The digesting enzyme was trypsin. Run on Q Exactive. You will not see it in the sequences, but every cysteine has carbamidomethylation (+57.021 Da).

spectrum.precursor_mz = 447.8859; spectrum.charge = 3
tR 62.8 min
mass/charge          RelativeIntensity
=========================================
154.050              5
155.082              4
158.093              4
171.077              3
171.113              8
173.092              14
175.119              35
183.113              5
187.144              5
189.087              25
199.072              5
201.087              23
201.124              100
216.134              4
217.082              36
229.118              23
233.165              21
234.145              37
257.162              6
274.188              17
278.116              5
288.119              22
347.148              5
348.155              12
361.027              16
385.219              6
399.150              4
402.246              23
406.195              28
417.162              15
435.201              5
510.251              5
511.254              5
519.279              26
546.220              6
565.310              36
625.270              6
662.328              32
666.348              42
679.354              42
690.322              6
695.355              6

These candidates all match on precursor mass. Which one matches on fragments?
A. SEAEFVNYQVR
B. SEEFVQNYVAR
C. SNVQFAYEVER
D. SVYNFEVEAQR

(A)
Looking at matched b and y ions, we get 8 for A, 2 for B, 1 for C and 1 for D.

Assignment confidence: 99%
What each peak is:
* 158.093 = y1-NH3
* 173.092 = int. EA-CO
* 175.119 = y1
* 189.087 = a2
* 199.072 = b2-H2O
* 201.087 = int. EA
* 217.082 = b2
* 257.162 = y2-NH3
* 274.188 = y2
* 278.116 = int. NY
* 288.119 = b3
* 348.155 = int. AEF
* 385.219 = y3-NH3
* 399.150 = b4-H2O
* 402.246 = y3
* 417.162 = b4
* 546.220 = b5-H2O
* 565.310 = y4
* 662.328 = y5-NH3
* 679.354 = y5